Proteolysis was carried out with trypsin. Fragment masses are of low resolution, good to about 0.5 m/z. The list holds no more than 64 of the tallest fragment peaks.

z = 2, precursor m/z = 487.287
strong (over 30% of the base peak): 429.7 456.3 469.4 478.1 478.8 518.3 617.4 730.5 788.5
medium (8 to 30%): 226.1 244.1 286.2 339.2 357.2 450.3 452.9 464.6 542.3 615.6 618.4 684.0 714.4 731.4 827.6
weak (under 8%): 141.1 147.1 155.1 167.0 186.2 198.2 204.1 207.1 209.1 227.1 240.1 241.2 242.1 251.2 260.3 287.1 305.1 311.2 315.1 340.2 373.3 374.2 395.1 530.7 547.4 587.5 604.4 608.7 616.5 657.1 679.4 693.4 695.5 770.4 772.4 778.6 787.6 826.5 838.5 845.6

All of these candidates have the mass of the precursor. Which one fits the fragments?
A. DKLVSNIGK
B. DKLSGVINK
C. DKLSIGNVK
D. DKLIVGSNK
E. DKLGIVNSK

Choice A (DKLVSNIGK). The counts of b and y ions that match are 12 for A, 10 for B, 9 for C, 7 for D and 7 for E.

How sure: 99%
Peak labels:
147.1	y1
204.1	y2
518.3	y5
617.4	y6
730.5	y7
429.7	y8++
244.1	b2
357.2	b3
456.3	b4
770.4	b7
827.6	b8
186.2	y2-H2O
226.1	b2-H2O
339.2	b3-H2O
478.1	precursor-H2O++
618.4	y6 M+1
731.4	y7 M+1